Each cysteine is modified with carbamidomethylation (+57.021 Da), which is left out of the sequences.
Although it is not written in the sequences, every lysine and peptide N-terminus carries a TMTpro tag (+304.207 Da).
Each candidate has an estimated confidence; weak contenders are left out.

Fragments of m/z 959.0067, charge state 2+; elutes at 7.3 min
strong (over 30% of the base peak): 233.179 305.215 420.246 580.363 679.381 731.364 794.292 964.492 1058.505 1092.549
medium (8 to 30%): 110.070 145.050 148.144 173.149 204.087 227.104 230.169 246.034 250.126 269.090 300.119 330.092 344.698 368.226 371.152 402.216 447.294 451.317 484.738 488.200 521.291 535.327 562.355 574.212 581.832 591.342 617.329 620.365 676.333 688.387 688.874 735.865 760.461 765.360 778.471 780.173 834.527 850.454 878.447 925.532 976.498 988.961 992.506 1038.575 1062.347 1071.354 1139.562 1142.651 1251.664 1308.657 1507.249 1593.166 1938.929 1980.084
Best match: DTDELNFPTEK, very strong
Mods: only the fixed ones
Molecular formula: C72[13C]14H135N15[15N]4O29
Error: -1.9 ppm
Cleavages seen: 8 of 10
From protein: Sodium/potassium-transporting ATPase subunit alpha-2 (ATP1A2, P50993)
Location: 569-579
Taxon: Homo sapiens
Measured neutral mass: 1915.999 Da
Residues the ladder does not order: D3-E4, P8-T9
Marked peaks:
| m/z | ion |
|---|---|
| 451.32 | y1 |
| 580.36 | y2 |
| 778.47 | y4 |
| 925.53 | y5 |
| 420.25 | b1 |
| 521.29 | b2 |
| 765.36 | b4 |
| 878.45 | b5 |
| 1139.56 | b7 |
| 562.36 | y2-H2O |
| 760.46 | y4-H2O |
| 850.45 | a5 |
| 305.22 | intact tag |

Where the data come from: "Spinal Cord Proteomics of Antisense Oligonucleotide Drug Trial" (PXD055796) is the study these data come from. The sample analysed here came from Homo sapiens. Conditions of this sample: run type: fraction series; material: spinal cord tissue; extract: high-pH reversed-phase peptide fraction; fraction: 54. Peptides were generated by digestion with trypsin. Mass spectrometer Orbitrap Astral, fragmentation HCD.